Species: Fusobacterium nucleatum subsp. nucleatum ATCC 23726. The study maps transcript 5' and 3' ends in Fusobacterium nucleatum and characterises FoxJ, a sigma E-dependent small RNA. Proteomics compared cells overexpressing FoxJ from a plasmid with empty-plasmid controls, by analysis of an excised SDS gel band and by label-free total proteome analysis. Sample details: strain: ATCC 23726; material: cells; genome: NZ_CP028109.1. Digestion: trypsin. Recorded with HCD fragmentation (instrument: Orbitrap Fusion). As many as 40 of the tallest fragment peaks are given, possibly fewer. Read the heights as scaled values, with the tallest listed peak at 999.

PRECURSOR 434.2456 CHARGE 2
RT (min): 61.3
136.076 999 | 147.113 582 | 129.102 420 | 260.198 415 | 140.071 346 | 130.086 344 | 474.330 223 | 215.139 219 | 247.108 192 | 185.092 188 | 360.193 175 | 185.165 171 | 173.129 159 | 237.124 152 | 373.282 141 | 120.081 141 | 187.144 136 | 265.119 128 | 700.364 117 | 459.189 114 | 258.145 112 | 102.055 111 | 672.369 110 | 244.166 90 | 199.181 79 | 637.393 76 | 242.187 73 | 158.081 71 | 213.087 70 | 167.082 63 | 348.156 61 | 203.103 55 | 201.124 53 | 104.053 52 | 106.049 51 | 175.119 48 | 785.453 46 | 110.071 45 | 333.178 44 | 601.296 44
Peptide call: ETYTLLK, probability 0.99
Chemical formula: C40H66N8O13
Calculated monoisotopic mass: 866.4749 Da
Mass error: +2.0 ppm
Cleavages seen: 5 of 6
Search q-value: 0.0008
From protein: Phosphate acyltransferase (plsX, D5RC78)
Taxon: Fusobacterium nucleatum
Measured neutral mass: 866.477 Da
Order not fixed by the main ion series: E1-T2
Identified fragments:
102.055	a1
129.102	y1-H2O
130.086	y1-NH3
136.076	imm(Y)
147.113	y1
187.144	TL-CO internal
203.103	a2
213.087	b2-H2O
215.139	TL internal
237.124	TY-CO internal
242.187	y2-H2O
247.108	TY-H2O internal
260.198	y2
265.119	TY internal
373.282	y3
474.330	y4
637.393	y5